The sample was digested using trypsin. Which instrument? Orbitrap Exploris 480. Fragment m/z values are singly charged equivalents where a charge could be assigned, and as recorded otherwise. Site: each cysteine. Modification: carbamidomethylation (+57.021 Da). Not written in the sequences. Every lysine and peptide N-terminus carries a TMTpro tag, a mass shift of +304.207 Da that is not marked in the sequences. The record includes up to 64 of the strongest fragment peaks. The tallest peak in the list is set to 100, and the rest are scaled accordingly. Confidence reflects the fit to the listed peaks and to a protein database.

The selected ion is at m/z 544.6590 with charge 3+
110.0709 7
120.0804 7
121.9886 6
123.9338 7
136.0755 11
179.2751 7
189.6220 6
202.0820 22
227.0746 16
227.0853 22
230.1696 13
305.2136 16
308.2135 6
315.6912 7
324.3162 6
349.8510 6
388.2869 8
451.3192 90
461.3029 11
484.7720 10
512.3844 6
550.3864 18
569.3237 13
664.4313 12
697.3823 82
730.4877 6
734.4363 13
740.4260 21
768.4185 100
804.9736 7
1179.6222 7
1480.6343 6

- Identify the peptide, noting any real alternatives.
  TYAGALSNVK
Probability correct: 0.99

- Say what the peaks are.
  Y immonium at 136.0755, int(SN) at 202.0820, cleaved tag at 305.2136, y1 at 451.3192, y2 at 550.3864, b2 at 569.3237, y3 at 664.4313, b4 at 697.3823, y4-NH3 at 734.4363, a5 at 740.4260, b5 at 768.4185

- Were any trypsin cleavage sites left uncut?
  None were missed.

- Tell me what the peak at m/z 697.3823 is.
  m/z 697.3823 represents b4, namely the first 4 residues (TYAG), charge 1+.

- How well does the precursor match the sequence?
  Theoretical m/z 544.6586; mass error +0.7 ppm.

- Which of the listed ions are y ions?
  y1, y2 and y3.